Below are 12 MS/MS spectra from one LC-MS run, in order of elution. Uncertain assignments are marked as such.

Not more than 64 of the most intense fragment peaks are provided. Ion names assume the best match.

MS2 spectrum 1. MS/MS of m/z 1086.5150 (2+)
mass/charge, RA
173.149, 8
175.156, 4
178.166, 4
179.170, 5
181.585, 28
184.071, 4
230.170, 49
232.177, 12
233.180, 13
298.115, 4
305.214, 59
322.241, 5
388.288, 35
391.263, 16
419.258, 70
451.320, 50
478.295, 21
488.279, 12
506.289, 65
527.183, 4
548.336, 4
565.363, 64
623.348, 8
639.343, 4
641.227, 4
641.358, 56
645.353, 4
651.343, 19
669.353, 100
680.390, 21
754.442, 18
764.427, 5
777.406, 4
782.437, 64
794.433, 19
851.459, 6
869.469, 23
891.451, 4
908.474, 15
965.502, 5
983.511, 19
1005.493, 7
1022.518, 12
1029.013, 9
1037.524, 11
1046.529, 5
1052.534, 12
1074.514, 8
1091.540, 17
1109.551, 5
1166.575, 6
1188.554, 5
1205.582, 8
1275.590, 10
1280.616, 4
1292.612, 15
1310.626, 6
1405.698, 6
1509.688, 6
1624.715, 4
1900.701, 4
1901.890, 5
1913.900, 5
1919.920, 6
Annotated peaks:
- b3, 669.353
- b1, 419.258
- b2, 506.289
- y2, 565.363
- b4, 782.437
- cleaved tag, 305.214
- a3, 641.358
- y1, 451.320
- b5, 869.469
- y3, 680.390
- a2, 478.295
- b3-H2O, 651.343
- b6, 983.511
- y4, 794.433
- a4, 754.442
- y7-H3PO4, 1091.540
- a1, 391.263
- y9-H3PO4, 1292.612
- y5, 908.474
- b2-H2O, 488.279
- y6, 1022.518
- b7-H3PO4, 1052.534
- precursor-H3PO4^2+, 1037.524
- y8-H3PO4, 1205.582
- y6-NH3, 1005.493
- b11-H3PO4, 1509.688
- b5-H2O, 851.459
- y10-H3PO4, 1405.698
- b8-H3PO4, 1166.575
- b4-H2O, 764.427
- b6-H2O, 965.502
- y5-NH3, 891.451
- y2-NH3, 548.336
- y4-NH3, 777.406
- b9-H3PO4, 1280.616
Suggested sequence: (+304.21)-NSYISNS(+79.97)NNNDNK(+304.21)
Confidence: 99%

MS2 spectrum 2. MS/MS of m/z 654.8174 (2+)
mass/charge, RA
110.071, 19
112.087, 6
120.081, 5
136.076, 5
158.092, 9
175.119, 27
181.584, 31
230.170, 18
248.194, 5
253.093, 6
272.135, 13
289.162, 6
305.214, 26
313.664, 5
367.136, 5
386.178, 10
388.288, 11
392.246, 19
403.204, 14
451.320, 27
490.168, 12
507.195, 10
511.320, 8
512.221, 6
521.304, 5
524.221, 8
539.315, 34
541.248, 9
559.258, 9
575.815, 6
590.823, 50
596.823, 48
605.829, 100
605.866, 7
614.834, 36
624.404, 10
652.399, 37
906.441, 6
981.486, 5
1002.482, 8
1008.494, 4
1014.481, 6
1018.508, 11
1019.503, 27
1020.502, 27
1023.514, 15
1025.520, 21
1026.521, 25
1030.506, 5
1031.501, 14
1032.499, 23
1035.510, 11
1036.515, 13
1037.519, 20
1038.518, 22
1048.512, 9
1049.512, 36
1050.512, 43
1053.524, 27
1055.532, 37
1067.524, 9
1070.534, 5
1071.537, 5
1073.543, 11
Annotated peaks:
- precursor-H3PO4^2+, 605.829
- b3, 652.399
- b2, 539.315
- y1, 175.119
- cleaved tag, 305.214
- b1, 392.246
- y3, 403.204
- y2-NH3, 272.135
- a3, 624.404
- y3-NH3, 386.178
- y1-NH3, 158.092
- y5-H3PO4, 559.258
- a2, 511.320
- imm R-NH3, 112.087
- y2, 289.162
- imm F, 120.081
- b2-H2O, 521.304
Suggested sequence: (+304.21)-SFISS(+79.97)NNR
Confidence: 80%
Close rivals: (+304.21)-SFIS(+79.97)SNNR (prob. 20%)
These differ only in where the modification sits.

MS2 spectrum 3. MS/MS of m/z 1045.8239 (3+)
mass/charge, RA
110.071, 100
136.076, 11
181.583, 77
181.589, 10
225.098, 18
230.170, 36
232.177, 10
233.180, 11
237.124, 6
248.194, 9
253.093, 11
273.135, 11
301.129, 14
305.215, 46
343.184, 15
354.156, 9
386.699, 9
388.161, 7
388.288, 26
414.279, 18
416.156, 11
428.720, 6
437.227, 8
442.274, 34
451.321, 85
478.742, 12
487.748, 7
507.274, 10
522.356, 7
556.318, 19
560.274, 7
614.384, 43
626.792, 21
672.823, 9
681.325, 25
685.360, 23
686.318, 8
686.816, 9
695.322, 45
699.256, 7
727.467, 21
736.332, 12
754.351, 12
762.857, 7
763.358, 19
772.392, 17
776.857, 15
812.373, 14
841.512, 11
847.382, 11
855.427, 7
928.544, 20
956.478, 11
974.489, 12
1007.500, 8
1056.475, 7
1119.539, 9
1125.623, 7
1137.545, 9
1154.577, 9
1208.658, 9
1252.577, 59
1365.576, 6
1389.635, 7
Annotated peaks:
- imm H, 110.071
- y1, 451.321
- b8, 1252.577
- cleaved tag, 305.215
- b9^2+, 695.322
- y2, 614.384
- b1, 442.274
- b3, 685.360
- y3, 727.467
- b8^2+, 626.792
- y5, 928.544
- b2, 556.318
- internal-DH-CO, 225.098
- a1, 414.279
- b4, 772.392
- b10^2+, 776.857
- b3^2+, 343.184
- internal-HY, 301.129
- b11^2+, 812.373
- b6-H2O^2+, 478.742
- b6, 974.489
- internal-HY-CO, 273.135
- internal-DH, 253.093
- internal-YDH, 416.156
- b6-H2O, 956.478
- y4, 841.512
- imm Y, 136.076
- b12-NH3^2+, 847.382
- b7, 1137.545
- b4^2+, 386.699
- b7-H2O, 1119.539
- b9-NH3^2+, 686.816
- b5^2+, 437.227
- b9-H2O^2+, 686.318
- b6^2+, 487.748
- b5-H2O, 855.427
- b7-H2O^2+, 560.274
- y7-H3PO4, 1125.623
- b9, 1389.635
Suggested sequence: (+304.21)-HNESTTYDHYASTTS(+79.97)QSNLYK(+304.21)
Confidence: 65%
Close rivals: (+304.21)-HNESTTYDHYAS(+79.97)TTSQSNLYK(+304.21) (prob. 10%); (+304.21)-HNESTTYDHYASTT(+79.97)SQSNLYK(+304.21) (prob. 10%); (+304.21)-HNESTTYDHYAST(+79.97)TSQSNLYK(+304.21) (prob. 10%)
These differ only in where the modification sits.

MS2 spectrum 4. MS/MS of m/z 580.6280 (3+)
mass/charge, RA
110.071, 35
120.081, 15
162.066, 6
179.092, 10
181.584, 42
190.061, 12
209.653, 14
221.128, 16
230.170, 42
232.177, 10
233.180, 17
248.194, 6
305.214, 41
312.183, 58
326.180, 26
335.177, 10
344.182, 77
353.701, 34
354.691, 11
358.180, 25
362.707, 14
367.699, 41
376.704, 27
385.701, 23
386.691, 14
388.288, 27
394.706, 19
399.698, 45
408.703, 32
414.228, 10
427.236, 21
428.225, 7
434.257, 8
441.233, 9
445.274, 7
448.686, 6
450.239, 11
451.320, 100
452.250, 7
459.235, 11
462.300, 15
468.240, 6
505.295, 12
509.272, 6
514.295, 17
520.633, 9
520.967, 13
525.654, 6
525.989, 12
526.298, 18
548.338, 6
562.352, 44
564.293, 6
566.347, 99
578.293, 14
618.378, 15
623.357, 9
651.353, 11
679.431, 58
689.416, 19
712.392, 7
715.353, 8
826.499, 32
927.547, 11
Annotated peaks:
- y1, 451.320
- y2, 566.347
- y3, 679.431
- cleaved tag, 305.214
- imm H, 110.071
- y4, 826.499
- b5-H3PO4^2+, 408.703
- b4-H3PO4^2+, 358.180
- imm F, 120.081
- b3-H3PO4, 578.293
- y5, 927.547
- b4-H3PO4, 715.353
- b1, 452.250
- b2-CH4SO, 445.274
- b2, 509.272
- y2-H2O, 548.338
- b5-H2O^2+, 448.686
Suggested sequence: (+304.21)-M(+15.99)GS(+79.97)HTFIDK(+304.21)
Confidence: 99%

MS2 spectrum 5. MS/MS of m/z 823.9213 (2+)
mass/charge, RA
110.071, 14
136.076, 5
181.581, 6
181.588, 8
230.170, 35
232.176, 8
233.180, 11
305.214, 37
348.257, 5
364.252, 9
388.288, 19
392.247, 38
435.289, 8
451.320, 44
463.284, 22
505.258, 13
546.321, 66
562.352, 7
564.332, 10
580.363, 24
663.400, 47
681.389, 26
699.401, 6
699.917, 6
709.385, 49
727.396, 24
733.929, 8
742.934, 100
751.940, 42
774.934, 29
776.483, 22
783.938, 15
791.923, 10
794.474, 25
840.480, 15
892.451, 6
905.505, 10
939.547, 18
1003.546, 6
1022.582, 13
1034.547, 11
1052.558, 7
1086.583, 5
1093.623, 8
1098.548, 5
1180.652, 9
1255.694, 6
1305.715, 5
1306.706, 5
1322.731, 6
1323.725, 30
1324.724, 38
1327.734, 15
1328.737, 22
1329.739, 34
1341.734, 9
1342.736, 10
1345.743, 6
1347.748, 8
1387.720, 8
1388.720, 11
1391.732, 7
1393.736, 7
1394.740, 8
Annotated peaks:
- b3-H3PO4, 546.321
- b4-H3PO4, 709.385
- y3-CH4SO, 663.400
- y1, 451.320
- b1, 392.247
- cleaved tag, 305.214
- precursor-H3PO4^2+, 774.934
- y2, 580.363
- y3, 727.396
- b2, 463.284
- y4-CH4SO, 776.483
- y5-CH4SO, 939.547
- y4, 840.480
- precursor-CH4SO^2+, 791.923
- a1, 364.252
- a2, 435.289
- y2-H2O, 562.352
- y5, 1003.546
- b7-H3PO4, 1098.548
- imm Y, 136.076
- y6-H3PO4, 1086.583
Suggested sequence: (+304.21)-SAT(+79.97)YIM(+15.99)EK(+304.21)
Confidence: 99%

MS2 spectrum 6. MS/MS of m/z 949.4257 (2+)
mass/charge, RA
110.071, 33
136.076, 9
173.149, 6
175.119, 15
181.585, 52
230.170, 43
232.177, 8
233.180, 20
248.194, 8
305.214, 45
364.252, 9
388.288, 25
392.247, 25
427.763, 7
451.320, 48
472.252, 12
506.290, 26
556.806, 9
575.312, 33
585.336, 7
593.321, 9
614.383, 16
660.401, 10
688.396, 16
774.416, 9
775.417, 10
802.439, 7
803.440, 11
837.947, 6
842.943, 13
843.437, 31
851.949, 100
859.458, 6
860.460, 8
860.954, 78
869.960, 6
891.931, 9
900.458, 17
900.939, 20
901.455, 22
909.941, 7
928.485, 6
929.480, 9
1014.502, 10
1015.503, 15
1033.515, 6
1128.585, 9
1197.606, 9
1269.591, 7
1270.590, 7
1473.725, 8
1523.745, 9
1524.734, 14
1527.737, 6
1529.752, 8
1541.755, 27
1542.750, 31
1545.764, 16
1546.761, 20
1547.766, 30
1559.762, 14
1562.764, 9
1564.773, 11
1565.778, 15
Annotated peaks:
- y1, 451.320
- cleaved tag, 305.214
- b3-H3PO4, 575.312
- y4-H3PO4, 843.437
- b2, 506.290
- b1, 392.247
- y5-H3PO4, 900.458
- y2, 614.383
- b4-H3PO4, 688.396
- y6-H3PO4, 1014.502
- a1, 364.252
- imm Y, 136.076
- y3, 774.416
- b5-H3PO4, 802.439
- b6-H3PO4, 859.458
Suggested sequence: (+304.21)-SNS(+79.97)LNGS(+79.97)C(+57.02)YK(+304.21)
Confidence: 95%

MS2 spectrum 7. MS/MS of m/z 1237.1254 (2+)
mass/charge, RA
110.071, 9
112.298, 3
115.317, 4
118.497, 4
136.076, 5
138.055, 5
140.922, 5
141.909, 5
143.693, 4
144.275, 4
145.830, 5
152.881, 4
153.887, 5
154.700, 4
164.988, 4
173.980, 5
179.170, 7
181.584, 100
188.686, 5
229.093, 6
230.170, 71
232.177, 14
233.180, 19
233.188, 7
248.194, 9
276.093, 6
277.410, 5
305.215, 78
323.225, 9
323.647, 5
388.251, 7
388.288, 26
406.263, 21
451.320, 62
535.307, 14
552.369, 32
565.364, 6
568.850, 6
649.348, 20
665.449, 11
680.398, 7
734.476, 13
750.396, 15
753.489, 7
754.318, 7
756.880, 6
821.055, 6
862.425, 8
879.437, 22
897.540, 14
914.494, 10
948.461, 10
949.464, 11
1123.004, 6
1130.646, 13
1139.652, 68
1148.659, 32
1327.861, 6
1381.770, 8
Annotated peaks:
- cleaved tag, 305.215
- y1, 451.320
- y2, 552.369
- b5, 879.437
- b1, 406.263
- b3, 649.348
- b4, 750.396
- b2, 535.307
- y5-H3PO4, 897.540
- y4-H3PO4, 734.476
- b6-H3PO4 M+1, 949.464
- y3, 665.449
- b6-H3PO4, 948.461
- y8^2+, 862.425
- imm Y, 136.076
Suggested sequence: (+304.21)-TENTES(+79.97)K(+304.21)YS(+79.97)LTK(+304.21)
Confidence: 98%

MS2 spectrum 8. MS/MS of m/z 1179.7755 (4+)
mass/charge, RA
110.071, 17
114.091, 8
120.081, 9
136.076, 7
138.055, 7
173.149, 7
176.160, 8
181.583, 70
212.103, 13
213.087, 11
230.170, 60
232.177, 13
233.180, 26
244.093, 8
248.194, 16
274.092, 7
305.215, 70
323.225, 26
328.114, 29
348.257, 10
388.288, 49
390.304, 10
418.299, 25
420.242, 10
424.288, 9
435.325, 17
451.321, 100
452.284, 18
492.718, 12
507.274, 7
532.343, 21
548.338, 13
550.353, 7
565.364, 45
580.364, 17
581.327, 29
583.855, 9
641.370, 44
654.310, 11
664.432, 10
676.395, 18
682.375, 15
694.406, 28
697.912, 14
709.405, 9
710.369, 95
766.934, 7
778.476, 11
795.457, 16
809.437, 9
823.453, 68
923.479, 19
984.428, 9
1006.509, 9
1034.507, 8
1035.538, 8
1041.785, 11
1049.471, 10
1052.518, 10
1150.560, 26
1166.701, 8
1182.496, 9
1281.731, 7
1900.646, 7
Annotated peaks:
- y1, 451.321
- cleaved tag, 305.215
- y2, 565.364
- imm H, 110.071
- y2-NH3, 548.338
- b3, 654.310
- y4, 778.476
- y3, 664.432
- b7-CH4SO, 1049.471
- b1, 420.242
- b6, 984.428
- imm F, 120.081
- imm Y, 136.076
- b2, 507.274
Suggested sequence: (+304.21)-DSM(+15.99)SNEEC(+57.02)VVFINNS(+79.97)DDEK(+304.21)YEDTNNM(+15.99)HNVNK(+304.21)
Confidence: 40%
Close rivals: (+304.21)-DSM(+15.99)SNEEC(+57.02)VVFINNSDDEK(+304.21)Y(+79.97)EDTNNM(+15.99)HNVNK(+304.21) (prob. 20%); (+304.21)-DSM(+15.99)SNEEC(+57.02)VVFINNSDDEK(+304.21)YEDT(+79.97)NNM(+15.99)HNVNK(+304.21) (prob. 20%); (+304.21)-DSM(+15.99)S(+79.97)NEEC(+57.02)VVFINNSDDEK(+304.21)YEDTNNM(+15.99)HNVNK(+304.21) (prob. 5%)
These differ only in where the modification sits.

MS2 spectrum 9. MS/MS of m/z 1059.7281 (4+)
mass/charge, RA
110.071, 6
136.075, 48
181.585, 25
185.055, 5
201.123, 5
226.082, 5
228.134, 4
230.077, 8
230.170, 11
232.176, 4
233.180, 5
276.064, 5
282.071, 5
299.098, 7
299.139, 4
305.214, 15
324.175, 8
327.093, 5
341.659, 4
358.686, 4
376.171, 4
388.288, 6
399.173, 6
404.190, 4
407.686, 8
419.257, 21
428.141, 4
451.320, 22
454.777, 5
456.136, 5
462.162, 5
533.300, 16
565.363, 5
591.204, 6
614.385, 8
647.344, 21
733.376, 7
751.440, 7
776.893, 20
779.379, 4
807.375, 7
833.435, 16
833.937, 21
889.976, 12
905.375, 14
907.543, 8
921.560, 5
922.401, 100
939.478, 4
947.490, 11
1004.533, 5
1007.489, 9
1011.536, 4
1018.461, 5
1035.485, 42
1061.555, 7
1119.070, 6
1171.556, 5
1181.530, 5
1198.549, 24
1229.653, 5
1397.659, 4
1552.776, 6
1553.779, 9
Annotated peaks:
- b5, 922.401
- imm Y, 136.075
- b6, 1035.485
- b7, 1198.549
- y1, 451.320
- y11^2+ M+1, 833.937
- b1, 419.257
- b3, 647.344
- y10^2+, 776.893
- b2, 533.300
- y11^2+, 833.435
- cleaved tag, 305.214
- b5-NH3, 905.375
- y12^2+, 889.976
- y13^2+, 947.490
- y10 M+1, 1553.779
- a6, 1007.489
- y4, 907.543
- internal-DN, 230.077
- y2, 614.385
- b4, 807.375
- y3, 751.440
- y9^2+, 733.376
- imm H, 110.071
- y10, 1552.776
- internal-C(+57.02)D, 276.064
- internal-IS, 201.123
- b6-NH3, 1018.461
- b7-NH3, 1181.530
- internal-NL, 228.134
- a4, 779.379
Suggested sequence: (+304.21)-NNNC(+57.02)DIYYS(+79.97)DNENDNLDIISSNQNDRHYK(+304.21)
Confidence: 90%
Close rivals: (+304.21)-NNNC(+57.02)DIYY(+79.97)SDNENDNLDIISSNQNDRHYK(+304.21) (prob. 5%)
These differ only in where the modification sits.

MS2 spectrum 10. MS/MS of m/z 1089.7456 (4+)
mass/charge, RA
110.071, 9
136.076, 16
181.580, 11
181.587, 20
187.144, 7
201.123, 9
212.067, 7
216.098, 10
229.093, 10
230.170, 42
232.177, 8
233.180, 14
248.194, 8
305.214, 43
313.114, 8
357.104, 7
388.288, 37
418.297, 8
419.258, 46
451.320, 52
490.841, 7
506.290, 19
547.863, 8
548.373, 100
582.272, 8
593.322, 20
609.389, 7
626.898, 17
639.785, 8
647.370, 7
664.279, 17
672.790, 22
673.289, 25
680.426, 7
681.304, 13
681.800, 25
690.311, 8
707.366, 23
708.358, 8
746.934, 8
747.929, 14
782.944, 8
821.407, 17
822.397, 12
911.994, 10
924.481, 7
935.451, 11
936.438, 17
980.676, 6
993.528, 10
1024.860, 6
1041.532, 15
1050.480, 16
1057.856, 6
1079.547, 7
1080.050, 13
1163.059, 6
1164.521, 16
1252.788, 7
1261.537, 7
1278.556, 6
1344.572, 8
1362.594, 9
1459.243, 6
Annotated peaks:
- y2, 548.373
- y1, 451.320
- b1, 419.258
- cleaved tag, 305.214
- b4, 707.366
- b3, 593.322
- b2, 506.290
- b5, 821.407
- y6^2+, 626.898
- imm Y, 136.076
- y14-H3PO4^2+ M+1, 1080.050
- b6, 935.451
- y12-H3PO4^2+, 993.528
- y11-H3PO4^2+, 911.994
- y4^2+, 547.863
- y8-H2O^2+, 746.934
- y14-H3PO4^2+, 1079.547
- y6, 1252.788
- y3^2+, 490.841
- y3, 980.676
Suggested sequence: (+304.21)-NSSNNNNNNTIVDIS(+79.97)DGDYT(+79.97)NDEEGTNK(+304.21)PK(+304.21)
Confidence: 50%
Close rivals: (+304.21)-NSSNNNNNNT(+79.97)IVDISDGDYT(+79.97)NDEEGTNK(+304.21)PK(+304.21) (prob. 35%)
These differ only in where the modification sits.

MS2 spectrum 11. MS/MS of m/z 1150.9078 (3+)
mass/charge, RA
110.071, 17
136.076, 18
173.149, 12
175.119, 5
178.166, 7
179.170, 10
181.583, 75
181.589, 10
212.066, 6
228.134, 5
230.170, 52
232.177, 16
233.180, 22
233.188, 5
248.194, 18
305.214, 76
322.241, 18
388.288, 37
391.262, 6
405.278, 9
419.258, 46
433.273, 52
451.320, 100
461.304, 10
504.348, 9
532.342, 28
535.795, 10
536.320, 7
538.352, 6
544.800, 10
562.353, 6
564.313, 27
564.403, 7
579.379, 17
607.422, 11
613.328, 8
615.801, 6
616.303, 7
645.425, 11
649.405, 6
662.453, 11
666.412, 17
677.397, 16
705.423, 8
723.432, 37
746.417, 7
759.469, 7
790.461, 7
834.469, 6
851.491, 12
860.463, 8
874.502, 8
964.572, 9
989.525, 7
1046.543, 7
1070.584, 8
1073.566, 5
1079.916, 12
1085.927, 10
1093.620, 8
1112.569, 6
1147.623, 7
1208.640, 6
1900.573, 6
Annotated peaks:
- y1, 451.320
- cleaved tag, 305.214
- b1, 433.273
- y4, 723.432
- b2, 564.313
- y2, 579.379
- y3, 666.412
- b3, 677.397
- y5, 851.491
- a1, 405.278
- y6, 964.572
- y4-H2O, 705.423
- b5-H3PO4, 860.463
- y7, 1093.620
- b4-H3PO4, 746.417
- a2, 536.320
- y2-NH3, 562.353
- a3, 649.405
- y5-NH3, 834.469
- y8, 1208.640
Suggested sequence: (+304.21)-QMLS(+79.97)NS(+79.97)SLK(+304.21)LNEEDELQGSQK(+304.21)
Confidence: 50%
Close rivals: (+304.21)-QMLS(+79.97)NSS(+79.97)LK(+304.21)LNEEDELQGSQK(+304.21) (prob. 35%); (+304.21)-QMLSNS(+79.97)S(+79.97)LK(+304.21)LNEEDELQGSQK(+304.21) (prob. 10%)
These differ only in where the modification sits.

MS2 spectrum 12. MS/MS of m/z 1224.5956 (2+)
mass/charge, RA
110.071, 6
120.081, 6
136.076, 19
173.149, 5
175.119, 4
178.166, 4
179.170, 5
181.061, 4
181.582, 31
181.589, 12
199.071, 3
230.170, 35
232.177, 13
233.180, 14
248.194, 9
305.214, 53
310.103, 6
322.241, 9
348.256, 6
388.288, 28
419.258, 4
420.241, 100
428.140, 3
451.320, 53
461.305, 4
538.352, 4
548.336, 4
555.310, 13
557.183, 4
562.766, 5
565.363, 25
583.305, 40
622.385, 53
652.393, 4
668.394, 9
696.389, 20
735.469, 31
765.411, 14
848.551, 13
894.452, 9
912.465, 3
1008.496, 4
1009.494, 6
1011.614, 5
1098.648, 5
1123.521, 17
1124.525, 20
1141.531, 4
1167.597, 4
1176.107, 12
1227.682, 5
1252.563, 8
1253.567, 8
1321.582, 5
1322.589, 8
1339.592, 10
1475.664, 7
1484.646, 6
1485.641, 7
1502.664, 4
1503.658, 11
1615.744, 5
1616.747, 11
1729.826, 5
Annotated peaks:
- b1, 420.241
- y3, 622.385
- cleaved tag, 305.214
- y1, 451.320
- b2, 583.305
- y4, 735.469
- y2, 565.363
- b3, 696.389
- b7-H3PO4 M+1, 1124.525
- imm Y, 136.076
- b7-H3PO4, 1123.521
- b4-H3PO4, 765.411
- a2, 555.310
- y5, 848.551
- b9-H3PO4, 1339.592
- b5-H3PO4, 894.452
- a3, 668.394
- b8-H3PO4 M+1, 1253.567
- b8-H3PO4, 1252.563
- y7, 1098.648
- y6, 1011.614
- b11-H3PO4, 1615.744
- y8, 1227.682
- b6-H3PO4, 1008.496
- b10-H3PO4, 1502.664
- y2-NH3, 548.336
Suggested sequence: (+304.21)-DYLS(+79.97)ENDESYLLGNK(+304.21)
Confidence: 99%

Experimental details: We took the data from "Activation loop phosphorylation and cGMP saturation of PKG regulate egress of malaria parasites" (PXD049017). The sample was obtained from Plasmodium falciparum 3D7. Experimental condition: strain: 3D7; material: schizonts; treatment: compound 2 for 2 h then washout for 15 min; extract: phosphopeptides (SMOAC TiO2 and Fe-NTA), high pH reversed-phase fraction; tmt mix: PKG-GFP control, pkg T695A and pkg T695E lines (rapamycin treated), 3 biological x 2 technical replicates; fraction: 4. Digestion of the proteins employed trypsin. Mass spectrometer Orbitrap Eclipse, fragmentation HCD.